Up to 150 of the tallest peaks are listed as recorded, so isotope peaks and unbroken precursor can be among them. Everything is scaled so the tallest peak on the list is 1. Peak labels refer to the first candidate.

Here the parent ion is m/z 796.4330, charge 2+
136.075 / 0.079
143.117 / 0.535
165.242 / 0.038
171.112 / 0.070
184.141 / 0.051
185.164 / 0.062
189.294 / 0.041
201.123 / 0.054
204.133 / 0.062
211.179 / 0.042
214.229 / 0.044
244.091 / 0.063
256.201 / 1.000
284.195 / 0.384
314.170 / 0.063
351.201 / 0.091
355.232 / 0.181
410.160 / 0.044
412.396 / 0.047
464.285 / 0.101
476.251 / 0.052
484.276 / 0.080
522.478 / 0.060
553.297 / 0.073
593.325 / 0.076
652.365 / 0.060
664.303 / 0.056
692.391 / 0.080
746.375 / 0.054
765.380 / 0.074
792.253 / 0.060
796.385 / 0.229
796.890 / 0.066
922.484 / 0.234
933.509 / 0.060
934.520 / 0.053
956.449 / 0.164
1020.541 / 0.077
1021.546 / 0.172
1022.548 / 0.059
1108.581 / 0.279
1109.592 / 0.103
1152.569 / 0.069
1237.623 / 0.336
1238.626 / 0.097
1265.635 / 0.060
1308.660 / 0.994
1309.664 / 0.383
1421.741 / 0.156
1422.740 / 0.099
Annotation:
204.133  y2 +GK
351.201  y3 +F
464.285  y4 +I
593.325  y5 +E
692.391  y6 +V
922.484  y8 +TE
1021.546  y9 +V
1108.581  y10 +S
1237.623  y11 +E
1308.660  y12 +A
1421.741  y13 +L
171.112  b1 +[+57.0215]-L
284.195  b2 +L
355.232  b3 +A
484.276  b4 +E
553.297  b5-H2O
652.365  b6-H2O
143.117  a1
256.201  a2
201.123  int VT
314.170  int LAE
1022.548  y9 isotope
1109.592  y10 isotope
1238.626  y11 isotope
1309.664  y12 isotope
1422.740  y13 isotope
Leading candidate: [+57.0215]-LLAESVTEVEIFGK (prob. 80%)

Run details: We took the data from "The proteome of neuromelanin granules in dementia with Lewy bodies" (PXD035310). Sample origin: Homo sapiens. Enzyme used for proteolysis: trypsin. The spectra come from Orbitrap Fusion Lumos, and fragmentation was by HCD.